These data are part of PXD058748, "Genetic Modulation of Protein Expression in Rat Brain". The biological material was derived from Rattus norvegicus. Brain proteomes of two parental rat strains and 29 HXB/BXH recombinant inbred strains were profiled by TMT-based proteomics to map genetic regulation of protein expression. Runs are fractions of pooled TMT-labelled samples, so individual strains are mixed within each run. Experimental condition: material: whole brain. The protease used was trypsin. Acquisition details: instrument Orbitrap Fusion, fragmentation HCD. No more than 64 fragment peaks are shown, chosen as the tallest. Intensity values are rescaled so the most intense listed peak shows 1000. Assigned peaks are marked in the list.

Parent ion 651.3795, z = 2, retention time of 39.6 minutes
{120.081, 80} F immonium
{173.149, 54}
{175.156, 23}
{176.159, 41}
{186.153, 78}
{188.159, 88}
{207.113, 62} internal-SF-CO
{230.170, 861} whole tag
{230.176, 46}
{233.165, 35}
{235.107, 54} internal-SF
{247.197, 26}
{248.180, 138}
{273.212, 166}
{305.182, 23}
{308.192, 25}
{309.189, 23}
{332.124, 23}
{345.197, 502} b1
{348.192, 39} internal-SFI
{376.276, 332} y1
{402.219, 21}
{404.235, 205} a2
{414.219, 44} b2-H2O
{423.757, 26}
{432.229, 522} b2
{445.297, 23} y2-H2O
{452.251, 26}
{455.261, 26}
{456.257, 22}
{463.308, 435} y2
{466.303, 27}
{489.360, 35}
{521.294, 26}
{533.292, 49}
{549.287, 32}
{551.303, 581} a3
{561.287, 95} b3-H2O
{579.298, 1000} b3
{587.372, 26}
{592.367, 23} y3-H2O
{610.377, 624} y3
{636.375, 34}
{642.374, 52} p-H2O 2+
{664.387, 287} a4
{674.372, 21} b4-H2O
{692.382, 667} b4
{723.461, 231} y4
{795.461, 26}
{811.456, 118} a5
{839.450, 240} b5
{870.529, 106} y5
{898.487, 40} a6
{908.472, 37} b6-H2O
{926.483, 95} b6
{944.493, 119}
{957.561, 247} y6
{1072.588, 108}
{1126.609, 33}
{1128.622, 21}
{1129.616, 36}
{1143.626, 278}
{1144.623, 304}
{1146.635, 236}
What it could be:
* [+229.1629]-DSFIFSK[+229.1629] - 99%
Modified residues: a TMT 6/10/11-plex tag on the N-terminus and a TMT 6/10/11-plex tag on K7 | Molecular formula: C56[13C]8H98N10[15N]2O16 | Monoisotopic mass: 1300.7433 Da | Bonds covered: 6 of 6 | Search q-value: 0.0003 | Order not shown by the fragments: none